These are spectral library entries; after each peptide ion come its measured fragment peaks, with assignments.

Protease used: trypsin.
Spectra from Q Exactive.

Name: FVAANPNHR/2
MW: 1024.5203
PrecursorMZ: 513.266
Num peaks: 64
110.072 47 Imm-H
115.087 4 int AA-CO
120.081 100 Imm-F
129.102 45
130.087 7
136.076 5
143.082 6 int AA
143.118 5 int VA-CO
147.113 9
156.077 4
158.093 3 y1-NH3
166.061 6
167.093 5
169.097 4
171.113 6 int VA
175.119 26 y1
195.087 5
200.140 3
203.102 2
218.513 8
219.149 96 a2
223.155 10
227.103 5
237.134 5
240.134 4
247.144 36 b2
251.151 6
253.177 4
254.160 4
257.125 4 int AAN
262.141 5 y4²⁺
288.203 7
295.152 4 y2-NH3
312.177 5 y2
318.182 17 b3
319.164 6 y5²⁺
368.193 5
369.189 10
385.200 6
390.201 5 y7²⁺
401.215 2
426.213 8
439.738 4 y8²⁺
463.232 4
467.240 4
468.220 8
483.231 4
485.247 41 b5-H2O
495.234 11
506.248 7 y4-NH3
523.274 51 y4
613.369 11
620.294 5 y5-NH3
637.316 26 y5
708.356 31 y6
762.367 12 y7-NH3
773.406 8
774.405 8
779.392 100 y7
788.387 5
878.458 6 y8
886.491 4
887.484 4
986.510 6
Chance of being right: 0.90